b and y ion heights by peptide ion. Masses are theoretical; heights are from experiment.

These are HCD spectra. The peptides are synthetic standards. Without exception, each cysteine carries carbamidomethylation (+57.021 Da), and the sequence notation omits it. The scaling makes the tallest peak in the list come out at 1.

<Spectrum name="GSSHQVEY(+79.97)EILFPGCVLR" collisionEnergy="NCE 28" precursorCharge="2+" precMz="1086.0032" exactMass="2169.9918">
<mz_values>175.119 369.152 497.210 596.279 701.376 725.321 848.445 961.529 968.351 970.460 1074.613 1097.394 1203.655 1210.478 1323.562 1446.685 1470.630 1575.728 1674.796</mz_values>
<intensity_values>0.060 0.040 0.210 0.230 1.000 0.100 0.440 0.180 0.050 0.100 0.060 0.110 0.050 0.160 0.230 0.060 0.320 0.130 0.150</intensity_values>
<ion>"y1" "b4" "b5" "b6" "y6" "b7" "y7" "y8" "b8" "y15^2+" "y9" "b9" "y10" "b10" "b11" "y11" "b12" "y12" "y13"</ion>
</Spectrum>

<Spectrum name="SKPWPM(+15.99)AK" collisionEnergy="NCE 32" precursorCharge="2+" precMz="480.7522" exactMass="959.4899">
<mz_values>147.113 216.134 218.150 365.185 373.189 437.236 462.238 648.317 745.370</mz_values>
<intensity_values>0.020 0.280 0.020 0.020 0.430 0.030 1.000 0.110 0.660</intensity_values>
<ion>"y1" "b2" "y2" "y3" "y6^2+" "y7^2+" "y4" "y5" "y6"</ion>
</Spectrum>

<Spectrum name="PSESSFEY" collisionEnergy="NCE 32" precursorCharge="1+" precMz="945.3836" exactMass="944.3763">
<mz_values>185.092 311.124 314.135 401.167 458.192 488.199 635.267 764.310</mz_values>
<intensity_values>0.520 0.060 1.000 0.840 0.060 0.360 0.220 0.330</intensity_values>
<ion>"b2" "y2" "b3" "b4" "y3" "b5" "b6" "b7"</ion>
</Spectrum>